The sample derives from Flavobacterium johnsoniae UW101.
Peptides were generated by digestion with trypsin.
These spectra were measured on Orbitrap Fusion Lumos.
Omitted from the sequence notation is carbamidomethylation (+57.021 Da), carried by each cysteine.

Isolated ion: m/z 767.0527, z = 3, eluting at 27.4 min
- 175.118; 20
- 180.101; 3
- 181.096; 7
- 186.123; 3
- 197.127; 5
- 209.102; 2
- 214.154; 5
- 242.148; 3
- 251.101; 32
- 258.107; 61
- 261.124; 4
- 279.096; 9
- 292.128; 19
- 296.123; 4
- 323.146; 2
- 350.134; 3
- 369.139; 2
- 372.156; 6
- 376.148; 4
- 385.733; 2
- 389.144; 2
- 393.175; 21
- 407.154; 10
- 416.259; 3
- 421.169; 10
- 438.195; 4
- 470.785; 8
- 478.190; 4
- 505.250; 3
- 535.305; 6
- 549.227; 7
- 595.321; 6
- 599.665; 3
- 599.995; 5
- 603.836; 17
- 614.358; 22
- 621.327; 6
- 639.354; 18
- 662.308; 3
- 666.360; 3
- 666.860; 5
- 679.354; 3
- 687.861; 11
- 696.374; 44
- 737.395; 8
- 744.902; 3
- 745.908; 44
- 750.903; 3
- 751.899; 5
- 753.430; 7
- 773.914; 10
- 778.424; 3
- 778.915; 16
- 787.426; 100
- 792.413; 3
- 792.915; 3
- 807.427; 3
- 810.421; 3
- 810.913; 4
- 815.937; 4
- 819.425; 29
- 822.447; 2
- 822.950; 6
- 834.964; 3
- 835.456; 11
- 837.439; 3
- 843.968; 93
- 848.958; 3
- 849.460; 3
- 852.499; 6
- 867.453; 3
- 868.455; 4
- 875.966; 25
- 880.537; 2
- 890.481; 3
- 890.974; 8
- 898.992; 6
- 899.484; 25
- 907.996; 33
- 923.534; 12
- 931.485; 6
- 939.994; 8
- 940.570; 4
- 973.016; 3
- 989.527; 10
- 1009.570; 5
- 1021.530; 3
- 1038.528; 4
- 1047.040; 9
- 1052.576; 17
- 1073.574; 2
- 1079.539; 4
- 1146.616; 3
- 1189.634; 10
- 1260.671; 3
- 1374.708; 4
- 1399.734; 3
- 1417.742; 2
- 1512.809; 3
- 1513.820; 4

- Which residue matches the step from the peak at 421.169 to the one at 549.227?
  A gap of 128.058 fits glutamine (Q), residue mass 128.059.

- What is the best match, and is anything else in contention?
  AADYQIM(ox)VNAHEAVRPTGIAR (very high)

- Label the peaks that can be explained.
  y1 (175.12) | int. AH (209.10) | int. QI-CO (214.15) | int. QI (242.15) | int. DY-CO (251.10) | b3 (258.11) | int. IM(ox) (261.12) | int. DY (279.10) | int. YQ (292.13) | int. NAH (323.15) | int. ADY (350.13) | y7++ (385.73) | a4 (393.18) | int. DYQ (407.15) | y4 (416.26) | b4 (421.17) | y9++ (470.79) | int. ADYQ (478.19) | y10++ (535.31) | b5 (549.23) | y11-NH3++ (595.32) | y11++ (603.84) | y6 (614.36) | y12++ (639.35) | b6 (662.31) | y13-NH3++ (687.86) | y13++ (696.37) | y14-NH3++ (737.40) | y14++ (745.91) | y7-NH3 (753.43) | y15-CH4SO++ (787.43) | y15-H2O++ (810.42) | y15-NH3++ (810.91) | y15++ (819.43) | y16-CH4SO++ (843.97) | y8-NH3 (852.50) | y16-NH3++ (867.45) | y16++ (875.97) | y17-CH4SO++ (908.00) | y9-NH3 (923.53) | y17-NH3++ (931.49) | y17++ (939.99) | y9 (940.57) | y18-CH4SO++ (989.53) | y18++ (1021.53) | y10-NH3 (1052.58) | y11-NH3 (1189.63) | y12-NH3 (1260.67) | y13-NH3 (1374.71)

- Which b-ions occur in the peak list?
  b3, b4, b5 and b6.